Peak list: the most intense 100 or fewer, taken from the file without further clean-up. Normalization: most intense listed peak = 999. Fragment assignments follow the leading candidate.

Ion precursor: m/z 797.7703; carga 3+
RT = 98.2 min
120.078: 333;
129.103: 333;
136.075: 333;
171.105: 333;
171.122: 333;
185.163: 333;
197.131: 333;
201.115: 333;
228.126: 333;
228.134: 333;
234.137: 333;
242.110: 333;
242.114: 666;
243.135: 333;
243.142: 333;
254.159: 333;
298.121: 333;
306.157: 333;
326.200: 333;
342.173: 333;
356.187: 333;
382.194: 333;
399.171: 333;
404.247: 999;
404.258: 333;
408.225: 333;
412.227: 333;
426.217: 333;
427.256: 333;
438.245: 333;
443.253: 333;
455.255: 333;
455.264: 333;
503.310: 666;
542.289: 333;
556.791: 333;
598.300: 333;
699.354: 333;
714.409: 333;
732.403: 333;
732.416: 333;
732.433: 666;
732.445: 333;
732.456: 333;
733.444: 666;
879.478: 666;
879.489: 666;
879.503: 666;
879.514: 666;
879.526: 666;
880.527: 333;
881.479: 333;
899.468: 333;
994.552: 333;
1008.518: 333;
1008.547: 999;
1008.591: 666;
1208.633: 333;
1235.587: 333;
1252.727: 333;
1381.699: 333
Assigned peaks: 404.247 y4+; 503.310 y5+; 732.433 y8+; 879.489 y9+; 1008.547 y10+; 1208.633 y12+; 228.134 b3+; 342.173 b4+; 455.264 b5+; 129.103 y1-H2O+; 714.409 y8-H2O+; 120.078 imm(F)
ID: VAGNIVTNEITASLEFGTAVLGSK
Confidence: fairly high, 90%
Elemental formula: C105H175N27O36 | Theoretical neutral mass: 2390.2693 Da | Precursor mass error: +8.3 ppm | Share of listed intensity explained: 25% | Backbone bonds with an ion: 9 of 23 | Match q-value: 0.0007 | Observed mass: 2390.289 Da | Order not fixed by the main ion series: V1-G3, V6-A12, S13-L14, G17-A19, L21-K24

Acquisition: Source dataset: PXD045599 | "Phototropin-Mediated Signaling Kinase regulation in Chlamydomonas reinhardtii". The origin of the sample is Chlamydomonas reinhardtii. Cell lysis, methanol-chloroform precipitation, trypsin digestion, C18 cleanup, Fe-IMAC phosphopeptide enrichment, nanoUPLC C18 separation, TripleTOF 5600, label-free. Digestion protease: trypsin. The measurements were made on TripleTOF 5600.